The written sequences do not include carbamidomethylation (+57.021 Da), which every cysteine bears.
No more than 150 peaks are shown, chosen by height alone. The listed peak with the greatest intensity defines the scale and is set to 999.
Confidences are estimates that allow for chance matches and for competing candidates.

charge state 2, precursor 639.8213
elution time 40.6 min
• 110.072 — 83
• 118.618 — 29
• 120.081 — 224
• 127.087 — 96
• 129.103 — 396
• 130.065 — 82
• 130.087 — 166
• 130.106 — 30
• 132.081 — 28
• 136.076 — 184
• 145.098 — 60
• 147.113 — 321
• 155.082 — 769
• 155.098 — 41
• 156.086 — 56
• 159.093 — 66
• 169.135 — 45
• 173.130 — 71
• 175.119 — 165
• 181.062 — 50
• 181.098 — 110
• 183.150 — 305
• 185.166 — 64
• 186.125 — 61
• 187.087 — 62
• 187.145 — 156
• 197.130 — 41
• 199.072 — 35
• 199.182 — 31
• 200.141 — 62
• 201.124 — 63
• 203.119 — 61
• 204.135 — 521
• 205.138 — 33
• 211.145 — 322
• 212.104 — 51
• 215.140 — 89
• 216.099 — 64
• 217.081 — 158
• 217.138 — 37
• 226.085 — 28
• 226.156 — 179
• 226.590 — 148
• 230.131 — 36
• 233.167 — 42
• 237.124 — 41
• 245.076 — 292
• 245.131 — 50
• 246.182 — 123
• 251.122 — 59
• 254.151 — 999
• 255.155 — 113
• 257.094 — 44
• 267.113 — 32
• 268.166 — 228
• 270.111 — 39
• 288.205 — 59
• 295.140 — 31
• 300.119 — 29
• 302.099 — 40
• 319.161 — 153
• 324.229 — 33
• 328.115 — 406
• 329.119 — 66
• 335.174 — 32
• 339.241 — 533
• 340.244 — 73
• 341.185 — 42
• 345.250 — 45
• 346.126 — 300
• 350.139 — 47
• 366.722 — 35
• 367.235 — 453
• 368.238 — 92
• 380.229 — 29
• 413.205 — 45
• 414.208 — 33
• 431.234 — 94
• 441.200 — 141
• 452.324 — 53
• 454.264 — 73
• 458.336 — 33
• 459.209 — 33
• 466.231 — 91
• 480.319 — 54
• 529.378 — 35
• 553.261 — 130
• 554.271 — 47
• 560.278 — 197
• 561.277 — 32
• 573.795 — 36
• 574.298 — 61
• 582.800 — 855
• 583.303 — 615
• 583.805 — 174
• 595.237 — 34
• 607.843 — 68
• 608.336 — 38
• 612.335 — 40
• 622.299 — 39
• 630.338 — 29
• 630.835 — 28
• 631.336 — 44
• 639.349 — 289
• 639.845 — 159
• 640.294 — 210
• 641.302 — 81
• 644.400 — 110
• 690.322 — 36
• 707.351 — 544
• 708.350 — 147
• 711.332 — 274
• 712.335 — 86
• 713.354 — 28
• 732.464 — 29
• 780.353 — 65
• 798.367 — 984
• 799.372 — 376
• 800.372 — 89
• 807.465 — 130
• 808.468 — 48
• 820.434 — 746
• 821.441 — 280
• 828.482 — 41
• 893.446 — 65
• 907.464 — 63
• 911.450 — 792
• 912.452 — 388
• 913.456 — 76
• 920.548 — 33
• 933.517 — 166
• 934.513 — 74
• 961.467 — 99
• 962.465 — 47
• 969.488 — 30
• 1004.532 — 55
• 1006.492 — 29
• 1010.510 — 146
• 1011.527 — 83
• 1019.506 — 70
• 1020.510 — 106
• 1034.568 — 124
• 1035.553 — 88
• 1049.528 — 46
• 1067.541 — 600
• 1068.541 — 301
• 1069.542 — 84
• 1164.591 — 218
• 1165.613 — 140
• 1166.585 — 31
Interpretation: N[+0.9840]ETILFEQQR
Estimated probability: 0.95
Modified residues: deamidation on N1 | Molecular formula: C55H87N15O20 | Intensity explained: 19% | Bonds covered: 7 of 9 | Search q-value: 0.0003 | Protein: ATP synthase subunit b, chloroplastic (atpF, P56759)
Fragment ions: {"820.434": "y6", "707.351": "y5", "328.115": "b3-H2O", "346.126": "b3", "245.076": "b2", "821.441": "y6 13C", "120.081": "F immonium", "560.278": "y4", "933.517": "y7", "175.119": "y1", "217.081": "a2", "708.350": "y5 13C", "441.200": "b4-H2O", "1034.568": "y8", "431.234": "y3", "934.513": "y7 13C", "329.119": "b3-H2O 13C", "573.795": "y9-NH3^2+", "690.322": "y5-NH3", "459.209": "b4", "561.277": "y4 13C"}

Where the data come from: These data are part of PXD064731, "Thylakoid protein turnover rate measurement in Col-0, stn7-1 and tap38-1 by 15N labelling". The sample was prepared from Arabidopsis thaliana. Peptides were generated by digestion with trypsin. The instrument in this experiment was Orbitrap Exploris 240; ions were fragmented by HCD.